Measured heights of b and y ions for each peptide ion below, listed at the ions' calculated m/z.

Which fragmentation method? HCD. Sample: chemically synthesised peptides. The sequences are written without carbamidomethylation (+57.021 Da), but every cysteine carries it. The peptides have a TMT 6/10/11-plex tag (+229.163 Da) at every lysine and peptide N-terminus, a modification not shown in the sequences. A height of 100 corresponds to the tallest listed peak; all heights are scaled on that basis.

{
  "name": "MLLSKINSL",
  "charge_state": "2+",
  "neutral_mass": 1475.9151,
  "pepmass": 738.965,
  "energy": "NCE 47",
  "mz": [219.134,361.211,402.263,474.295,516.338,572.880,587.379,629.901,673.418,674.411,803.519,890.551,1003.635,1116.719],
  "intensity": [2,100,1,61,8,1,29,1,5,13,3,4,2,1],
  "ion": ["y2","b1","y5²⁺","b2","b5²⁺","b6²⁺","b3","b7²⁺","b8²⁺","b4","y5","y6","y7","y8"]
}

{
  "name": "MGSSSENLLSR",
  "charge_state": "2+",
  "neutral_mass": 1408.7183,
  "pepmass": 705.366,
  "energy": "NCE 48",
  "mz": [175.119,262.151,361.211,375.235,418.232,488.319,505.264,592.296,602.362,679.328,731.405,808.371,818.437,922.414,992.501,1035.498,1049.522],
  "intensity": [100,27,35,15,23,10,25,30,20,30,3,48,3,47,2,3,5],
  "ion": ["y1","y2","b1","y3","b2","y4","b3","b4","y5","b5","y6","b6","y7","b7","y9","b8","y10"]
}

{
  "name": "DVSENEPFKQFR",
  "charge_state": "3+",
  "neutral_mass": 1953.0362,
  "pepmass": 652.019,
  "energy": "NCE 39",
  "mz": [175.119,322.187,345.197,404.256,444.266,450.246,477.790,526.316,531.298,590.837,647.859,660.340,712.380,752.906,755.896,774.383,805.430,807.504,816.935,890.470,903.426,954.572,1051.625],
  "intensity": [44,9,64,4,33,11,2,100,27,4,18,47,4,9,18,42,20,4,9,16,33,2,16],
  "ion": ["y1","y2","b1","y4²⁺","b2","y3","y5²⁺","y6²⁺","b3","y7²⁺","y8²⁺","b4","y9²⁺","b9²⁺","y10²⁺","b5","y11²⁺","y4","b10²⁺","b11²⁺","b6","y5","y6"]
}

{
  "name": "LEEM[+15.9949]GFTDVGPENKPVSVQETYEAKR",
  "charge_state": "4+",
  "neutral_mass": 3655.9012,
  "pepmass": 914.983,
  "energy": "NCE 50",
  "mz": [175.119,302.211,343.254,366.732,448.264,472.297,498.787,532.377,563.309,601.339,603.414,627.338,676.872,720.388,732.457,748.375,805.396,818.449,895.520,951.511,970.518,996.568,1053.512,1062.544,1105.559,1109.577,1125.610,1168.539,1253.669,1266.656,1267.608,1352.737,1439.769,1538.838,1635.890],
  "intensity": [42,8,66,1,3,100,5,4,1,82,20,1,1,4,7,7,14,5,9,5,2,15,2,2,23,4,9,5,8,3,2,4,9,2,15],
  "ion": ["y1","y3²⁺","b1","y4²⁺","y5²⁺","b2","y6²⁺","y2","y7²⁺","b3","y3","y8²⁺","y9²⁺","y10²⁺","y4","b4","b5","y12²⁺","y5","y21³⁺","y22³⁺","y6","b7","y24³⁺","y25³⁺","b16²⁺","y7","b8","y8","b19²⁺","b9","y9","y10","y11","y12"]
}

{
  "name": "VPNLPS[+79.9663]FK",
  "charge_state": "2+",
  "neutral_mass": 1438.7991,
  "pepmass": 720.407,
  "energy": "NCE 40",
  "mz": [329.239,376.276,523.344,540.334,653.418],
  "intensity": [100,28,16,16,16],
  "ion": ["b1","y1","y2","b3","b4"]
}

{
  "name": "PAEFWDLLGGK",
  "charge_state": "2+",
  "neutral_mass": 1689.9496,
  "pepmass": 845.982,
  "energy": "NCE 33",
  "mz": [376.276,398.260,433.297,490.319,527.303,603.403,674.371,716.487,831.514,860.450,975.477,1017.593,1088.561,1164.661,1201.646,1258.667,1293.704,1315.688,1364.741],
  "intensity": [26,37,27,99,84,45,49,100,41,22,91,33,29,30,29,9,12,6,5],
  "ion": ["y1","b2","y2","y3","b3","y4","b4","y5","y6","b5","b6","y7","b7","y8","b8","b9","y9","b10","y10"]
}

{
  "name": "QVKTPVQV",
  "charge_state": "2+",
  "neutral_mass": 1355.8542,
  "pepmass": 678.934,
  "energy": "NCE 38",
  "mz": [118.086,246.145,358.229,442.266,457.297,458.305,506.831,543.314,556.366,620.395,814.555,900.572,915.603,999.640,1111.724],
  "intensity": [1,12,42,11,22,82,10,3,100,75,11,14,14,11,6],
  "ion": ["y1","y2","b1","y4","b2","b4²⁺","b5²⁺","y5","b6²⁺","b7²⁺","b3","y6","b4","y7","b6"]
}

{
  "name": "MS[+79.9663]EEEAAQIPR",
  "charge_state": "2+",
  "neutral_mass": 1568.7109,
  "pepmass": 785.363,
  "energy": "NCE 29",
  "mz": [175.119,272.172,361.211,385.256,513.314,528.209,584.352,655.389,913.474,915.337,986.374,1042.516,1057.411,1185.470,1298.554],
  "intensity": [50,100,96,27,16,23,29,90,44,29,16,66,23,21,19],
  "ion": ["y1","y2","b1","y3","y4","b2","y5","y6","y8","b5","b6","y9","b7","b8","b9"]
}

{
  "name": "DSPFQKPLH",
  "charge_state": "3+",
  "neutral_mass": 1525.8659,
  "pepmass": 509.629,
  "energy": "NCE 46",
  "mz": [156.077,269.161,345.197,366.214,432.229,529.282,581.337,676.350,804.409],
  "intensity": [100,9,25,6,51,2,8,8,5],
  "ion": ["y1","y2","b1","y3","b2","b3","b6²⁺","b4","b5"]
}

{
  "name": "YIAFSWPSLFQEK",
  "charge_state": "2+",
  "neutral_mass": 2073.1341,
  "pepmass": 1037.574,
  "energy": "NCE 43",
  "mz": [376.276,393.234,505.318,506.318,577.355,633.377,724.423,780.445,811.455,893.529,980.561,997.534,1077.614,1181.619],
  "intensity": [39,100,26,67,67,16,33,13,28,5,4,5,18,2],
  "ion": ["y1","b1","y2","b2","b3","y3","b4","y4","b5","y5","y6","b6","y7","b8"]
}

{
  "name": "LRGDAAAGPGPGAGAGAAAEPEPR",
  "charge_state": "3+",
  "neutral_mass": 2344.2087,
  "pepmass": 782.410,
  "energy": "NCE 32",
  "mz": [175.119,249.637,272.172,336.206,343.254,371.724,407.243,442.761,471.272,498.267,499.355,519.798,548.309,596.835,625.346,625.810,627.310,654.321,660.865,671.404,689.375,698.347,702.847,724.894,731.358,742.441,753.405,766.876,769.384,788.923,813.478,824.442,840.421,859.960,884.515,897.442,924.482,941.537,968.480,973.008,1001.988,1025.501,1037.529,1086.056,1095.611,1153.560,1249.685,1250.612,1307.634,1320.722,1377.744,1404.687,1448.781,1461.708,1505.802,1674.819],
  "intensity": [5,1,100,32,2,4,7,13,40,83,3,28,86,14,89,65,13,5,78,13,67,28,51,52,20,5,39,2,37,35,15,29,18,22,33,68,64,70,28,3,2,84,34,2,52,21,4,29,22,4,2,4,2,3,1,5],
  "ion": ["y1","y4²⁺","y2","b4²⁺","b1","b5²⁺","b6²⁺","b7²⁺","b8²⁺","y4","b2","b9²⁺","b10²⁺","b11²⁺","b12²⁺","y14²⁺","y5","y15²⁺","b13²⁺","b4","b14²⁺","y6","y16²⁺","b15²⁺","y17²⁺","b5","b16²⁺","y18²⁺","y7","b17²⁺","b6","b18²⁺","y8","b19²⁺","b7","y9","b20²⁺","b8","y10","b21²⁺","y23²⁺","y11","b22²⁺","b23²⁺","b10","y13","b12","y14","y15","b13","b14","y16","b15","y17","b16","y20"]
}